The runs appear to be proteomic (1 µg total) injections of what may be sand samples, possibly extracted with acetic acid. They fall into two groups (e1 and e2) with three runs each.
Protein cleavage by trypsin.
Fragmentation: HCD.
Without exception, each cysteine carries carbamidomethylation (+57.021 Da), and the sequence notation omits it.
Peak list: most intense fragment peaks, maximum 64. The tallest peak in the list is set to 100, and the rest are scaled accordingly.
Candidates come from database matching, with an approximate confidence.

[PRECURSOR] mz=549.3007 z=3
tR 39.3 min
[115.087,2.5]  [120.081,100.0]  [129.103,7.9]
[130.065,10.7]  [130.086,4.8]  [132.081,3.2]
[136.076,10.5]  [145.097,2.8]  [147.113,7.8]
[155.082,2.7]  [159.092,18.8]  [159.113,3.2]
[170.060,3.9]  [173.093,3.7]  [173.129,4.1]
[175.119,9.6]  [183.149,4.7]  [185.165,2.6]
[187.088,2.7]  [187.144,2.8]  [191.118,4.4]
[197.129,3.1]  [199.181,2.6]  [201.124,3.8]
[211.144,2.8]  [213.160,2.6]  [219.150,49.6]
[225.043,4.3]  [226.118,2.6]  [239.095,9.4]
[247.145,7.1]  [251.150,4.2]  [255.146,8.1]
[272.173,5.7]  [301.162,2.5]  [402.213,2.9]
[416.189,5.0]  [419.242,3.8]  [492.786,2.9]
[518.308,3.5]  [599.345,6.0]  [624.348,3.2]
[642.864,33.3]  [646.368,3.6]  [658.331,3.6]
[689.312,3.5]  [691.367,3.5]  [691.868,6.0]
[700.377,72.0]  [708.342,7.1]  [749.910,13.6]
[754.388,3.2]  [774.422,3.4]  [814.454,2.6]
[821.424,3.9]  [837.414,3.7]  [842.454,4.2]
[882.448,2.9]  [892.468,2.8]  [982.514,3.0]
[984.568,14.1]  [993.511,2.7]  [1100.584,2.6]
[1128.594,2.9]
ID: FVDSGRPIQQVFPR
Estimated confidence: 99%
PTMs: none
Elemental formula: C75H116N22O20
Calculated monoisotopic mass: 1644.8736 Da
Mass error: +4.0 ppm
Explained intensity: 68%
Bond coverage: 11 of 13
Measured neutral mass: 1644.880 Da
Order not shown by the fragments: G5-R6, P7-I8
Peak labels: imm(F) at 120.081; y1 at 175.119; int(PI-CO) at 183.149; int(PI) at 211.144; a2 at 219.150; b2 at 247.145; y2-NH3 at 255.146; y2 at 272.173; int(SGR) at 301.162; y3-NH3 at 402.213; int(DSGR) at 416.189; y3 at 419.242; y8++ at 492.786; y4 at 518.308; y10++ at 599.345; y11++ at 642.864; y5 at 646.368; y12-H2O++ at 691.367; y12-NH3++ at 691.868; y12++ at 700.377; y13++ at 749.910; y6 at 774.422; b9-H2O at 982.514; y8 at 984.568; a10 at 1100.584; b10 at 1128.594
Likely also present: FAGRPELAWTATAIGEHHTK/4 at m/z 549.04, with y1 at 147.113; b6 at 658.331; y6 at 708.342; y7 at 821.424; b8 at 842.454; y8 at 892.468; y9 at 993.511